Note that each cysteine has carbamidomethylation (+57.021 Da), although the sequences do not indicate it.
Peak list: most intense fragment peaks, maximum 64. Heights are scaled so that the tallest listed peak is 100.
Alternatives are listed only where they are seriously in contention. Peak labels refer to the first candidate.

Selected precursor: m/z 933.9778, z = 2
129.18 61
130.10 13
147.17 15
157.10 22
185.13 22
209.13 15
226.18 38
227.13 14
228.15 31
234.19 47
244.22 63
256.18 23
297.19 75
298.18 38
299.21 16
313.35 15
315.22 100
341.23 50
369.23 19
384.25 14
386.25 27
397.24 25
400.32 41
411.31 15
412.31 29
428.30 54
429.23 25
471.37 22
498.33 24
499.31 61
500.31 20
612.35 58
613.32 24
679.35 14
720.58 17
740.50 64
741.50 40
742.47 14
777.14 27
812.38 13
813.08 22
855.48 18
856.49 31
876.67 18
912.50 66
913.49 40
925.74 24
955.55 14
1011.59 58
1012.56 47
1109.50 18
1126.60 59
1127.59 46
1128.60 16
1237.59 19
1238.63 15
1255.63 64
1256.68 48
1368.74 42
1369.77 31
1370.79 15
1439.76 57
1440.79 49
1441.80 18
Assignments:
* 129.18 = y1-H2O
* 147.17 = y1
* 226.18 = b2-H2O
* 234.19 = y2
* 244.22 = b2
* 297.19 = b3-H2O
* 315.22 = b3
* 397.24 = y3
* 400.32 = a4
* 411.31 = b4-NH3
* 428.30 = b4
* 471.37 = a5
* 498.33 = y4
* 499.31 = b5
* 500.31 = b5 isotope
* 612.35 = y5
* 613.32 = y5 isotope
* 720.58 = y13 2+
* 740.50 = y6
* 777.14 = y14 2+
* 812.38 = y15 2+
* 855.48 = y7
* 856.49 = b8
* 876.67 = y16 2+
* 912.50 = y8
* 913.49 = y8 isotope
* 955.55 = b9
* 1011.59 = y9
* 1109.50 = b11-H2O or y10-NH3
* 1126.60 = y10
* 1237.59 = y11-H2O
* 1255.63 = y11
* 1256.68 = y11 isotope
* 1368.74 = y12
* 1439.76 = y13
* 1440.79 = y13 isotope
Call: DKAIALEDVGDKNTYSK (99%)
Modifications: none
Formula: C80H131N21O30
Calculated monoisotopic mass: 1865.9371 Da
Bonds covered: 16 of 16
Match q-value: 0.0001
From protein: Transferrin-like domain-containing protein (A0A913YRB0)
Protein's organism: Exaiptasia diaphana
Observed mass: 1865.941 Da
Residues whose order the peaks leave open: none

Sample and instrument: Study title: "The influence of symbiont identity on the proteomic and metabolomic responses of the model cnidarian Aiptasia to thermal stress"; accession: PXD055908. The sample was obtained from Exaiptasia diaphana. Recorded for this sample: material: host tissue fraction (symbionts removed). Proteins were subjected to digestion with trypsin. Run on Orbitrap Fusion Lumos, fragmented with HCD. Fragment m/z values are accurate only to about 0.5.